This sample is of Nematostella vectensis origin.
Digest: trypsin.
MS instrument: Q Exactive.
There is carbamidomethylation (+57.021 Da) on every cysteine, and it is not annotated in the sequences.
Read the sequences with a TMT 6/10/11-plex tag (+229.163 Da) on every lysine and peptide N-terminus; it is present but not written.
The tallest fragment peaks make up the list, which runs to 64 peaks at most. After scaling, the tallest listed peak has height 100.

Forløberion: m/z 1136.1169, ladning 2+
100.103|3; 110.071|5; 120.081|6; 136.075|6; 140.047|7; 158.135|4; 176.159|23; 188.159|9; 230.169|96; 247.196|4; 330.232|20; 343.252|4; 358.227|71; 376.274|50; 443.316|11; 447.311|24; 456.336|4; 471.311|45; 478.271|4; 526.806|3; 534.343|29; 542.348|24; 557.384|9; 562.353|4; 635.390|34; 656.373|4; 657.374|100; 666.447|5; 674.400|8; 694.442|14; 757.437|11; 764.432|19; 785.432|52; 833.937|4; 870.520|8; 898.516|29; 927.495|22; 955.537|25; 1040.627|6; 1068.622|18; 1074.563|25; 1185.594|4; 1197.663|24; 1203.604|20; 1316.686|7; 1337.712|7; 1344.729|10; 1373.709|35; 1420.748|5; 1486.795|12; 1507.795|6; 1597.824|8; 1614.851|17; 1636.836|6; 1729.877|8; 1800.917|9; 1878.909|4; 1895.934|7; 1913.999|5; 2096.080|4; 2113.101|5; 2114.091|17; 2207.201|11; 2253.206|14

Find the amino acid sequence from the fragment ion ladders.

Taking the precursor at m/z 1136.1169 with its charge of 2+, we get a neutral mass of 2270.219 Da.

y ions in order from the C-terminus, measured from water plus a proton (19.018):
y1 376.274: +357.256 = K(+229.16)
y2 447.311: +71.037 = A
y3 534.343: +87.032 = S
y4 635.390: +101.047 = T
y5 764.432: +129.042 = E
y6 927.495: +163.063 = Y
y7 1074.563: +147.068 = F
y8 1203.604: +129.041 = E
y9 1316.686: +113.082 = L/I
y10 1373.709: +57.023 = G
y11 1486.795: +113.086 = L/I
y12 1614.851: +128.056 = Q
y13 1729.877: +115.026 = D
y14 1800.917: +71.040 = A
y15 1913.999: +113.082 = L/I
Beyond the last y ion, up to the whole peptide (MH+): 357.23 = Q with the terminal +229.16

Start at 1.007 (a proton) and follow the b series from the N-terminus:
b1 358.227: +357.220 = Q with the terminal +229.16
b2 471.311: +113.084 = L/I
b3 542.348: +71.037 = A
b4 657.374: +115.026 = D
b5 785.432: +128.058 = Q
b6 898.516: +113.084 = L/I
b7 955.537: +57.021 = G
b8 1068.622: +113.085 = L/I
b9 1197.663: +129.041 = E
b10 1344.729: +147.066 = F
b11 1507.795: +163.066 = Y
b12 1636.836: +129.041 = E

The spectrum matches QLADQLGLEFYETSAK, whose calculated mass is 2270.220 Da. Caveat: nothing in these steps tells L from I.

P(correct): 0.99
Interpreted peaks: 376.274 y1, 447.311 y2, 534.343 y3, 635.390 y4, 764.432 y5, 927.495 y6, 1074.563 y7, 1203.604 y8, 1316.686 y9, 1373.709 y10, 1486.795 y11, 1614.851 y12, 1729.877 y13, 1800.917 y14, 1913.999 y15, 358.227 b1, 471.311 b2, 542.348 b3, 657.374 b4, 785.432 b5, 898.516 b6, 955.537 b7, 1068.622 b8, 1197.663 b9, 1344.729 b10, 1507.795 b11, 1636.836 b12, 1185.594 y8-H2O, 1597.824 y12-NH3, 1878.909 b15-NH3, 330.232 a1, 443.316 a2, 757.437 a5, 870.520 a6, 1040.627 a8, 120.081 Imm-F, 136.075 Imm-Y, 230.169 whole tag